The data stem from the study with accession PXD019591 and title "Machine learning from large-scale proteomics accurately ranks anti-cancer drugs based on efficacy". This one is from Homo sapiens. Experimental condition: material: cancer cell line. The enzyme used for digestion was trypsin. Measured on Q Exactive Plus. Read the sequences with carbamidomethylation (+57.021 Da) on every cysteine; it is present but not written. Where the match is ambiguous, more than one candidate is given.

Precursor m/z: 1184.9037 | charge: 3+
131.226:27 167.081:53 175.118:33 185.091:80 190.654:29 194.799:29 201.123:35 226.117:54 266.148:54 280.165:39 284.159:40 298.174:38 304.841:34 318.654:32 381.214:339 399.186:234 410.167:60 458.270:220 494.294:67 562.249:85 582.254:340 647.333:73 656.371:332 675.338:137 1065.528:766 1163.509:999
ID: SLGGSSLTETEAAPSLTLPSVDYIPQDS(ph)PTPSVR
How sure: 60%
Measured neutral mass: 3551.689 Da
What each peak is: 167.081 = internal PS-H2O, 175.118 = y1, 185.091 = internal PS, 201.123 = b2, 226.117 = internal PQ, 266.148 = internal PSV-H2O, 280.165 = y5++, 284.159 = internal PSV, 298.174 = internal PSL, 399.186 = internal PSVD, 458.270 = y4, 562.249 = internal PSVDY, 582.254 = y10++, 656.371 = y6, 1065.528 = y10-H3PO4, 1163.509 = y10